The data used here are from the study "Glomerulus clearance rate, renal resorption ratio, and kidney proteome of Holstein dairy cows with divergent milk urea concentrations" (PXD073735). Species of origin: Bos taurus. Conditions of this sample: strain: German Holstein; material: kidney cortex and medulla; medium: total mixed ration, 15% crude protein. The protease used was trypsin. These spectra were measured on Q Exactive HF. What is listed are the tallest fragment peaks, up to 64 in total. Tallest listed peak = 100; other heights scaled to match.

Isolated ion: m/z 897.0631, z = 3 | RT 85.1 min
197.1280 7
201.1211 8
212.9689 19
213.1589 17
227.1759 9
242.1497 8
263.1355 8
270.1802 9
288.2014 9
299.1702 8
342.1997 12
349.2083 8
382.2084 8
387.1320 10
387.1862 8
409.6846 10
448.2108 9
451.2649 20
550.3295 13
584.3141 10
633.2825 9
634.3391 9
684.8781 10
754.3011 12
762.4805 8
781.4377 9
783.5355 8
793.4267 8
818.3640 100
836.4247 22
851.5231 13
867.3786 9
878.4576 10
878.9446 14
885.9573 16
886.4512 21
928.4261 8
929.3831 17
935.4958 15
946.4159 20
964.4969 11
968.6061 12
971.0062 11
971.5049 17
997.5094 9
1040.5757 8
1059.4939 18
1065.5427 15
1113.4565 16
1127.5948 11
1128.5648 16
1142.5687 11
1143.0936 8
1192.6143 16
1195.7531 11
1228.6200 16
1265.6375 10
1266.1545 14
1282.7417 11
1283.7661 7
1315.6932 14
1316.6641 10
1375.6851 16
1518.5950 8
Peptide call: M[+15.9949]FSSGIDLMDMASDLLQPTGDDSAR
Assignment confidence: highly likely, 90%
Calculated monoisotopic mass: 2688.1717 Da
Bond coverage: 7 of 24
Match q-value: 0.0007
Protein match: Delta(3,5)-Delta(2,4)-dienoyl-CoA isomerase, mitochondrial (ECH1, A0A3Q1LZE5)
Residues: 177-201
Protein's organism: Bos taurus
Residues whose order the peaks leave open: M1-D7, M9-D10, M11-L15, P18-D21, D22-R25
Peak identities: 342.1997 is int. IDL, 387.1862 is int. ASDL, 409.6846 is y8++, 448.2108 is y4, 754.3011 is b7, 818.3640 is y8, 867.3786 is b8, 928.4261 is y9-H2O, 929.3831 is y9-NH3, 946.4159 is y9, 1059.4939 is y10, 1113.4565 is b10